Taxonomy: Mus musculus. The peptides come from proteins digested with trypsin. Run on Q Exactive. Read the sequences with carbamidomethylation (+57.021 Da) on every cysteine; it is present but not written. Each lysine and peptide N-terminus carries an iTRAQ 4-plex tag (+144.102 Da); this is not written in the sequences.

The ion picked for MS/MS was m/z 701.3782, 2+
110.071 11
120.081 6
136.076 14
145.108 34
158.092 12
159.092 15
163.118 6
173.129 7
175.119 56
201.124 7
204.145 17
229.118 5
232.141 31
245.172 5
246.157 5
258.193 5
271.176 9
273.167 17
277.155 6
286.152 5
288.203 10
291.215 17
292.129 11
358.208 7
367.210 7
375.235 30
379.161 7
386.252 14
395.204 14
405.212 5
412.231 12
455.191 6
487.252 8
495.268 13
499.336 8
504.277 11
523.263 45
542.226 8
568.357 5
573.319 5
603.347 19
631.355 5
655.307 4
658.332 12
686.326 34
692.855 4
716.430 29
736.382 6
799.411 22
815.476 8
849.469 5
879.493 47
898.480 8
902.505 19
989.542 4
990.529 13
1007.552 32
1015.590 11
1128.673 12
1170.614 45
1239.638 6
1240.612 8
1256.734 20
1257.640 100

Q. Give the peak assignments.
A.
Imm-Y: 136.076
intact tag: 145.108
y1-NH3: 158.092
int. SI-CO: 173.129
y1: 175.119
int. SI: 201.124
a1: 204.145
int. VE: 229.118
b1: 232.141
y2-NH3: 271.176
int. YL: 277.155
y2: 288.203
int. YQ: 292.129
y3-NH3: 358.208
a2: 367.210
y3: 375.235
b2: 395.204
int. QYL: 405.212
int. YQY: 455.191
y4-NH3: 487.252
a3: 495.268
y4: 504.277
b3: 523.263
y5: 603.347
a4: 658.332
b4: 686.326
y6: 716.430
b5: 799.411
y7: 879.493
b6: 898.480
y8-H2O: 989.542
y8-NH3: 990.529
y8: 1007.552
y9: 1170.614

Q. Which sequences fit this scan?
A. SYQYLVESIR [99%]

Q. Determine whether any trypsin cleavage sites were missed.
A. Missed sites: 0.

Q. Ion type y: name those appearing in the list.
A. y1, y2, y3, y4, y5, y6, y7, y8 and y9.

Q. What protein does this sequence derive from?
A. 2-methoxy-6-polyprenyl-1,4-benzoquinol methylase, mitochondrial (Coq5, Q9CXI0), residues 280 to 289.

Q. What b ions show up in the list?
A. b1, b2, b3, b4, b5 and b6.